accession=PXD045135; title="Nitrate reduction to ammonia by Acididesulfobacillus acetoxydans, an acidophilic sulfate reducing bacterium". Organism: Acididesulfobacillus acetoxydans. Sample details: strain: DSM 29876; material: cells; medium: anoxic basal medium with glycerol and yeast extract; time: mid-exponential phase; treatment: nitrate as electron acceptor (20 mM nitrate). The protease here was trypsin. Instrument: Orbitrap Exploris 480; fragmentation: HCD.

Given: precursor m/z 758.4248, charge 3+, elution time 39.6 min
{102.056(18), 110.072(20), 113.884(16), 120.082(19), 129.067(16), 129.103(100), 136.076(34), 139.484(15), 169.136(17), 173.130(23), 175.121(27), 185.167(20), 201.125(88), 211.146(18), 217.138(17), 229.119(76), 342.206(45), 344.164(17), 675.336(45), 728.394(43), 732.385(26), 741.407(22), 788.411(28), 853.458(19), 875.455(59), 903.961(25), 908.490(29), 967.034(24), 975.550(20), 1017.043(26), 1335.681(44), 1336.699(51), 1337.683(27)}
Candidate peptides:
- DLLVQQLKPYTVSLEELER - 90%
Mods: none
Elemental formula: C102H169N25O33
Calculated mass: 2272.2315 Da
Error: +9.3 ppm
Source protein: Molybdopterin oxidoreductase Fe4S4 domain protein (DEACI_1011, A0A8S0W260)
Taxon: Acididesulfobacillus acetoxydans
Observed mass: 2272.253 Da
Order taken from the database: D1-L2, V4-L7, P9-V12, E15-E18
Interpreted peaks: 201.125 a2, 229.119 b2, 875.455 y7, 675.336 y5, 342.206 b3, 1335.681 y11, 136.076 imm. Y, 908.490 y15-NH3++, 788.411 y6, 175.121 y1, 732.385 y12++, 102.056 imm. E